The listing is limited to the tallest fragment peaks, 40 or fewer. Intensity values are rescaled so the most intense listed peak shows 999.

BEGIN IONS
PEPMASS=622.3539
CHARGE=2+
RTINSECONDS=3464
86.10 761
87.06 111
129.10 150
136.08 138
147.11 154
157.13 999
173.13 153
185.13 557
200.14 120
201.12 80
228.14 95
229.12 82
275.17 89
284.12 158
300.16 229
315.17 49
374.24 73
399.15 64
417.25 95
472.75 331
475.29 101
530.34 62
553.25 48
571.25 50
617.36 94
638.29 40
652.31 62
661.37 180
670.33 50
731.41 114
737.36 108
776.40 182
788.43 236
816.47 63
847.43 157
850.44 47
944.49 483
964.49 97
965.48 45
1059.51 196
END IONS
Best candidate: SLNINLNNITK
Estimated confidence: 0.99
Other possibilities: none close
Modified residues: none | Formula: C53H94N16O18 | Error: +0.0 ppm | Source protein: Leucine-rich repeat protein (PF3D7_0612200, C6KSW6) | Position in protein: 1656-1666 | Measured neutral mass: 1242.693 Da | Stretches of unproven order: S1-L2, N5-N7, N8-T10
Ion assignments:
- 147.11: y1
- 475.29: y4
- 816.47: y7
- 201.12: b2
- 315.17: b3
- 129.10: y1-H2O
- 173.13: a2
- 86.10: Imm-L/I
- 87.06: Imm-N

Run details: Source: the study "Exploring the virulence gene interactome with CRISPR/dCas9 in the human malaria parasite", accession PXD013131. In terms of species, the sample is from Plasmodium falciparum 3D7. Protease for the digest: trypsin. Setup: Q Exactive HF-X, HCD.